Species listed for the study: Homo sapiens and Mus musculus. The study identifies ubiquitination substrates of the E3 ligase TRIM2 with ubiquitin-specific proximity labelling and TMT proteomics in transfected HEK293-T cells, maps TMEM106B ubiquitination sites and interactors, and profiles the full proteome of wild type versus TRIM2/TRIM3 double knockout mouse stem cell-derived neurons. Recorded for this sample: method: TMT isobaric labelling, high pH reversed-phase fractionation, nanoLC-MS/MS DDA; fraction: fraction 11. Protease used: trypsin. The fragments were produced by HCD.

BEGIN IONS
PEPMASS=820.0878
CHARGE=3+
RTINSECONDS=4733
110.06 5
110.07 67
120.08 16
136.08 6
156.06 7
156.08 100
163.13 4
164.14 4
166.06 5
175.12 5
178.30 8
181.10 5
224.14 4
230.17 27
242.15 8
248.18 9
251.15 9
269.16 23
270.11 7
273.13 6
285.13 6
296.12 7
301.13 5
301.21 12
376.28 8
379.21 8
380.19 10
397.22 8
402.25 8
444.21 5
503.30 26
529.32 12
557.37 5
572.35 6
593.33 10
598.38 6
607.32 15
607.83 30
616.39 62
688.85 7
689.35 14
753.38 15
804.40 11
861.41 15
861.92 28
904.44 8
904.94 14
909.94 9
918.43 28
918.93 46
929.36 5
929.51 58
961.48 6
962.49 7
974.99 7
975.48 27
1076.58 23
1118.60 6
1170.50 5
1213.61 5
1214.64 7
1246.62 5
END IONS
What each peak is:
mz,ion
156.08,y1 +H
269.16,y2 +L
397.22,y3 +Q
301.21,b1 +[TMT6plex]-A
402.25,b2 +T
503.30,b3 +T
616.39,b4 +L
929.51,b7 +PTD
1076.58,b8 +F
607.32,b9++ +H
688.85,b10++ +Y
753.38,b11++ +E
861.41,b13++ +TD
918.43,b14++ +N
251.15,y2-H2O
379.21,y3-H2O
380.19,y3-NH3
598.38,b4-H2O
242.15,int IQ
273.13,int HY-CO
285.13,int FH
301.13,int HY
444.21,int TDNL
110.07,imm H
120.08,imm F
136.08,imm Y
230.17,whole tag
861.92,b13++ isotope
918.93,b14++ isotope
Proposed sequence: [TMT6plex]-ATTLPTDFHYETDNLIQLH [0.99]
Modified residues: a TMT 6/10/11-plex tag on the N-terminus
Matched intensity: 70%
Protein match: Condensin complex subunit 2 (Ncaph, Q8C156)
Taxon: Mus musculus
Termini: one end was not made by the enzyme